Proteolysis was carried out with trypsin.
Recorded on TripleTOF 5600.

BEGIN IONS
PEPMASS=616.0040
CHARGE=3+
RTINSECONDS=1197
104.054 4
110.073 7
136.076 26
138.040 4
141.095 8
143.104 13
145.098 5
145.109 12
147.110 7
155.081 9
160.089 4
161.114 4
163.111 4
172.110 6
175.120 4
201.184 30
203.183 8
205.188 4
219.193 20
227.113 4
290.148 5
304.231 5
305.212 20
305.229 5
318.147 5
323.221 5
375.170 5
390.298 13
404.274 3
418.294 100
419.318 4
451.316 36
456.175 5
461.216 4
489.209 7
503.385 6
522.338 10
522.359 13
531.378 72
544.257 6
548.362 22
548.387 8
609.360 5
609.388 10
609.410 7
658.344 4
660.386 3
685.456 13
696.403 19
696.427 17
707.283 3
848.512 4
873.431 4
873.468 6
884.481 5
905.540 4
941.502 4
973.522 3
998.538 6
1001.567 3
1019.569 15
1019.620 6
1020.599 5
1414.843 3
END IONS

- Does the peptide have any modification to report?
  Yes - an iTRAQ 8-plex tag on the N-terminus and an iTRAQ 8-plex tag on K13.

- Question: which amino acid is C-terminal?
  K (lysine).

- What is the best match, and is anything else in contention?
  1) (itraq8)-IIPGYGGGMSSAK(itraq8)	99%

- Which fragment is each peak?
  b1+	418.294
b2+	531.378
y1+	451.316
Imm-Y	136.076
tag ion	305.212
y4+	696.427
b8+	1019.569
a1+	390.298
y2+	522.359
b4+	685.456
y3+	609.388
internal PG	155.081
internal PGYGGG	489.209
y8+	998.538
a2+	503.385
y6+	884.481
internal PGY	318.147
Imm-M	104.054
b5+	848.512
b6+	905.540
y7+	941.502
y11++	658.344
b8-H2O+	1001.567

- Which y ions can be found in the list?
  y1, y2, y3, y4, y6, y7, y8 and y11.

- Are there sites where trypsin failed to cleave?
  It has none.

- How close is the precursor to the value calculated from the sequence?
  Calculated m/z 616.0166 implies an error of -20.5 ppm.

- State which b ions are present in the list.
  b1, b2, b4, b5, b6 and b8.